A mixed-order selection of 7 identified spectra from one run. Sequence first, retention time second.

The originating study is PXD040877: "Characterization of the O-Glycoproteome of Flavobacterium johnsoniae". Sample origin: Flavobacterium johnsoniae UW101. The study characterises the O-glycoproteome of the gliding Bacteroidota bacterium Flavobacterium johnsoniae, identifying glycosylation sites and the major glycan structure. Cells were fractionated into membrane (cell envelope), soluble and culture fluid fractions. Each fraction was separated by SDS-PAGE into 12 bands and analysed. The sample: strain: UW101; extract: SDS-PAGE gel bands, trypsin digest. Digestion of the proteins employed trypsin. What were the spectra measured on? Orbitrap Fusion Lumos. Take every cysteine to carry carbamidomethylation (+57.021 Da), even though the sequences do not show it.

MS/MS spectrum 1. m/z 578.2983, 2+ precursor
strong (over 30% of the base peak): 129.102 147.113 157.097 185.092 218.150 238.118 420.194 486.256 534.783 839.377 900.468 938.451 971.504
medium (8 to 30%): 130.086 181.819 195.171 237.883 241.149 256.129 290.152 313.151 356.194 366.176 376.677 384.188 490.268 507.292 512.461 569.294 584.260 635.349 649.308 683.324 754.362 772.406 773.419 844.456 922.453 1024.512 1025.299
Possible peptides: {"SPAGAHQW(+3.99)VAK": 0.90}
Annotation: y1-H2O (129.102) | y1-NH3 (130.086) | y1 (147.113) | a2 (157.097) | b2 (185.092) | y2 (218.150) | b3-H2O (238.118) | b3 (256.129) | internal-W(+3.99)V (290.152) | b4 (313.151) | a5 (356.194) | b5-H2O (366.176) | b5 (384.188) | b8(2+) (420.194) | y9(2+) (486.256) | y4-NH3 (490.268) | y4 (507.292) | y10(2+) (534.783) | parent-H2O(2+) (569.294) | y5 (635.349) | b7 (649.308) | y6 (772.406) | b8 (839.377) | y8 (900.468) | b9 (938.451) | y9 (971.504)
RT (min): 19.6

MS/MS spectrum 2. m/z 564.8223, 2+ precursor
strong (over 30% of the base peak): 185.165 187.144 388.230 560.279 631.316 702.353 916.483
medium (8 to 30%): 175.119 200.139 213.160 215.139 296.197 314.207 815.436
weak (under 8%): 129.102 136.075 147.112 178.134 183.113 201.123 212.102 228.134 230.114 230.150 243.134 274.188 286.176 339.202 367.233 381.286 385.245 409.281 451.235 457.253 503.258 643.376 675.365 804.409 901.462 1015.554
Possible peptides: {"LVTIAAGN(+0.98)NVR": 0.95}
Annotation: y1 (175.119) | internal-VT-H2O (183.113) | a2 (185.165) | internal-TI-CO (187.144) | internal-VT (201.123) | b2 (213.160) | internal-TI (215.139) | y2 (274.188) | internal-TIA (286.176) | b3-H2O (296.197) | b3 (314.207) | internal-VTIA (385.245) | y3 (388.230) | b4-H2O (409.281) | y4 (503.258) | y5 (560.279) | y6 (631.316) | y7 (702.353) | y8 (815.436) | y9 (916.483) | y10 (1015.554)
RT (min): 27.6

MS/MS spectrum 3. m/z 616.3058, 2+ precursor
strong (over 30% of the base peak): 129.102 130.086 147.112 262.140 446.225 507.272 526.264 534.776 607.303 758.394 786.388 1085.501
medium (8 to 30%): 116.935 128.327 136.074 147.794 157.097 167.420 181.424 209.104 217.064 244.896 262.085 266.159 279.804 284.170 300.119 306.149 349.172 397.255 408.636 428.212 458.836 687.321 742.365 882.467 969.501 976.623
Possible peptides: {"W(+31.99)NRPTVPSDK": 0.85, "anything else": 0.15}
Annotation: y1-H2O (129.102) | y1-NH3 (130.086) | y1 (147.112) | y2 (262.140) | internal-PSD (300.119) | y3 (349.172) | y4-H2O (428.212) | y4 (446.225) | y9(2+) (507.272) | parent-H2O(2+) (607.303) | b5 (687.321) | a6 (758.394) | b6 (786.388) | y8-NH3 (882.467) | b9 (1085.501)
RT (min): 20.3

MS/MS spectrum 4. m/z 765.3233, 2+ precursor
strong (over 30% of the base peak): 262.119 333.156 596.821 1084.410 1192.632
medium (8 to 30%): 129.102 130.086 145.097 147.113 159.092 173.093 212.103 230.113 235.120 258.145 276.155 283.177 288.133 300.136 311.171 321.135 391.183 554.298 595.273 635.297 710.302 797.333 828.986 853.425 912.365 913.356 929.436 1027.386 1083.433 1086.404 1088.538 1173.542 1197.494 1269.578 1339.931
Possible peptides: {"FNAIGDN(+0.98)SDGFDEK": 0.99}
Annotation: y1-H2O (129.102) | y1-NH3 (130.086) | y1 (147.113) | y2-H2O (258.145) | b2 (262.119) | y2 (276.155) | b3 (333.156) | y3 (391.183) | y5 (595.273) | y6 (710.302) | y7 (797.333) | y8 (912.365) | y9 (1027.386) | y10 (1084.410) | y11 (1197.494)
RT (min): 32.1

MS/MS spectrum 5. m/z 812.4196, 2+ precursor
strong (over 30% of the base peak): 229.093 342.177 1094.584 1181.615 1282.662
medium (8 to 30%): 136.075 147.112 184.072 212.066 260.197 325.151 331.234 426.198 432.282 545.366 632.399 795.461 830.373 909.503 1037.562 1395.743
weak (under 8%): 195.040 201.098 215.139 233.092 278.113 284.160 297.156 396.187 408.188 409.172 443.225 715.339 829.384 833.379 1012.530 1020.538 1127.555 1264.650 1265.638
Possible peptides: {"NNLTSGQNYSLTALK": 0.99}
Annotation: imm(Y) (136.075) | y1 (147.112) | a2 (201.098) | b2-NH3 (212.066) | internal-LT (215.139) | b2 (229.093) | y2 (260.197) | internal-NY (278.113) | b3-NH3 (325.151) | y3 (331.234) | b3 (342.177) | b4-NH3 (426.198) | y4 (432.282) | b4 (443.225) | y5 (545.366) | y6 (632.399) | b7 (715.339) | y7 (795.461) | b8 (829.384) | y8 (909.503) | y9-NH3 (1020.538) | y9 (1037.562) | y10 (1094.584) | y11 (1181.615) | y12-H2O (1264.650) | y12-NH3 (1265.638) | y12 (1282.662) | y13 (1395.743)
RT (min): 32.2

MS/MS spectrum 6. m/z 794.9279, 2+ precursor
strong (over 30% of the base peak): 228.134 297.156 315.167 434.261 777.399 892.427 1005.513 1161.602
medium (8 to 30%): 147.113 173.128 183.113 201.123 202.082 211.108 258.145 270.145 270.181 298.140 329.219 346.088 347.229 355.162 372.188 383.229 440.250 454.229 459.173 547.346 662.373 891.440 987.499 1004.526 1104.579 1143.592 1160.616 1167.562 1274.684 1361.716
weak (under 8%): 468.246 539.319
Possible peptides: {"LNSLGVLN(+0.98)DDISSLK": 0.98}
Annotation: y1 (147.113) | internal-SL-CO (173.128) | internal-SL-H2O (183.113) | internal-SL (201.123) | internal-NS (202.082) | b2-NH3 (211.108) | b2 (228.134) | internal-SLG (258.145) | internal-LGV (270.181) | b3-H2O (297.156) | b3-NH3 (298.140) | b3 (315.167) | y3-H2O (329.219) | internal-N(+0.98)DD (346.088) | y3 (347.229) | internal-NSLG (372.188) | y4 (434.261) | internal-LN(+0.98)DD (459.173) | b5-NH3 (468.246) | y5 (547.346) | y6 (662.373) | y7 (777.399) | y8 (892.427) | y9-H2O (987.499) | y9 (1005.513) | y10 (1104.579) | y11-H2O (1143.592) | y11 (1161.602) | y12 (1274.684) | y13 (1361.716)
RT (min): 40.0

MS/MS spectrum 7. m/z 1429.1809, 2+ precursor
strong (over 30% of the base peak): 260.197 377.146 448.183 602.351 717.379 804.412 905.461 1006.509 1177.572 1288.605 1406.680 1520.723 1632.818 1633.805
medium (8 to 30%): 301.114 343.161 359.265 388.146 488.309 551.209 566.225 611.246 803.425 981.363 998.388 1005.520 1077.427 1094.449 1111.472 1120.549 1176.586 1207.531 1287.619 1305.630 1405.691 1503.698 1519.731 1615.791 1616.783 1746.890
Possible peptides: {"FDNAYGTNDLILNTQGNTTSN(+0.98)NEVLK": 0.95, "FDNAYGTNDLILNTQGNTTSNN(+0.98)EVLK": 0.05}
Annotation for the first candidate: y2 (260.197) | internal-DNA (301.114) | internal-NDL (343.161) | y3 (359.265) | b3 (377.146) | internal-GTND (388.146) | b4 (448.183) | y4 (488.309) | y5 (602.351) | b5 (611.246) | y6 (717.379) | y7 (804.412) | y8 (905.461) | b9-NH3 (981.363) | b9 (998.388) | y9 (1006.509) | b10-NH3 (1094.449) | b10 (1111.472) | y10 (1120.549) | y11 (1177.572) | b11-NH3 (1207.531) | y12-H2O (1287.619) | y12-NH3 (1288.605) | y12 (1305.630) | y13 (1406.680) | y14-NH3 (1503.698) | y14 (1520.723) | y15-H2O (1615.791) | y15-NH3 (1616.783) | y15 (1633.805) | y16 (1746.890)
RT (min): 40.0